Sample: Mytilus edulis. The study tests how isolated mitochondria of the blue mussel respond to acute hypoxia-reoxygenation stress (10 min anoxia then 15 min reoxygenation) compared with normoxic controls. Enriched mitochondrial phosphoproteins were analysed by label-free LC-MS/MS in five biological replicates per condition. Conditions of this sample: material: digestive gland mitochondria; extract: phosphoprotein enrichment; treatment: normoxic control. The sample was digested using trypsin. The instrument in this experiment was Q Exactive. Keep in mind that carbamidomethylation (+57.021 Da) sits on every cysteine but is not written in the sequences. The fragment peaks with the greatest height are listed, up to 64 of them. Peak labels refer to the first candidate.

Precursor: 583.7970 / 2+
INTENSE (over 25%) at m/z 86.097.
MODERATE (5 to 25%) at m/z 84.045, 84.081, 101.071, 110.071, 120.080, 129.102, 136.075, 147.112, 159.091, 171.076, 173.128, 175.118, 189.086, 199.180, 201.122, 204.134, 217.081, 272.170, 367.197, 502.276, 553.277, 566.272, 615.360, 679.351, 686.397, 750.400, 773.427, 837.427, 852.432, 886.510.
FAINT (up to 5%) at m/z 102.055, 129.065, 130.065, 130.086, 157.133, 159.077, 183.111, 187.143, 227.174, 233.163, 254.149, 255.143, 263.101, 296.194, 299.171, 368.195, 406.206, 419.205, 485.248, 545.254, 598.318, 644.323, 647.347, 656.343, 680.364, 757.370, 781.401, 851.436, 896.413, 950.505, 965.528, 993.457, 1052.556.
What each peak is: y1 +R at 175.118 | y2 +P at 272.170 | y3 +M(ox) at 419.205 | y4 +F at 566.272 | y5 +L at 679.351 | y6 +A at 750.400 | y7 +S at 837.427 | y8 +L at 950.505 | b2 +TD at 217.081 | y2-NH3 at 255.143 | y4-CH4SO at 502.276 | y5-CH4SO at 615.360 | y6-CH4SO at 686.397 | y7-CH4SO at 773.427 | y8-CH4SO at 886.510 | a2 at 189.086 | int SA at 159.077 | int LS-CO at 173.128 | int LS-H2O at 183.111 | int LS at 201.122 | immonium L/I at 86.097 | immonium F at 120.080
Top candidate: TDLSALFM(ox)PR
Confidence in the match: 0.99
PTMs: oxidation on M8
Molecular formula: C51H83N13O16S
Monoisotopic mass: 1165.5801 Da
Backbone bonds with an ion: 8 of 9
Protein: Protein flightless-1 homolog,Protein flightless-1 (MEDL_56595, A0A8S3ULR6)
Protein positions: 1524-1533
Neutral mass: 1165.579 Da
Order not fixed by the main ion series: T1-D2